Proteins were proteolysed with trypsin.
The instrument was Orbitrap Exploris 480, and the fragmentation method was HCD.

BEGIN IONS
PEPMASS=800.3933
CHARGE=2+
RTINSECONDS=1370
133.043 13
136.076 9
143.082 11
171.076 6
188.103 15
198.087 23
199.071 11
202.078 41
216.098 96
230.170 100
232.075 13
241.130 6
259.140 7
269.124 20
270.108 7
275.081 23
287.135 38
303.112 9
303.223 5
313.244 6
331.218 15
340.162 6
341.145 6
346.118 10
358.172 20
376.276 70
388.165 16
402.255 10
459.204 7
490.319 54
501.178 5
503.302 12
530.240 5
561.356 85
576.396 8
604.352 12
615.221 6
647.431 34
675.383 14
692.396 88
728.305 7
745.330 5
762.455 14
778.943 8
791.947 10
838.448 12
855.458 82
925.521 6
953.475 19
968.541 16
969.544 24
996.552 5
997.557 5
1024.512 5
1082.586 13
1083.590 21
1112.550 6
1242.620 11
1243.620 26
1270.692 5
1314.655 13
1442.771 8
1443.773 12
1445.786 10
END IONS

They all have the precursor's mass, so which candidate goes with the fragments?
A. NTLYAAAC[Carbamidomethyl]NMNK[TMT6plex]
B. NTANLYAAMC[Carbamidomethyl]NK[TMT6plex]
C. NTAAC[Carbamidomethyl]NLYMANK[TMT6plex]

Choose C, NTAAC[Carbamidomethyl]NLYMANK[TMT6plex].

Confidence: almost certain, 99%
Matched peaks:
mz,ion
133.04,imm C(cam)
136.08,imm Y
143.08,internal-AA
188.10,a2
198.09,b2-H2O
199.07,b2-NH3
216.10,b2
230.17,whole tag
232.08,internal-AC[Carbamidomethyl]
259.14,a3
269.12,b3-H2O
270.11,b3-NH3
275.08,internal-C[Carbamidomethyl]N
287.14,b3
303.11,internal-AAC[Carbamidomethyl]
340.16,b4-H2O
341.15,b4-NH3
346.12,internal-AC[Carbamidomethyl]N
358.17,b4
376.28,y1
388.17,internal-C[Carbamidomethyl]NL
459.20,internal-AC[Carbamidomethyl]NL
490.32,y2
501.18,b5-NH3
561.36,y3
615.22,b6-NH3
692.40,y4
728.31,b7-NH3
745.33,b7
855.46,y5
968.54,y6
1082.59,y7
1242.62,y8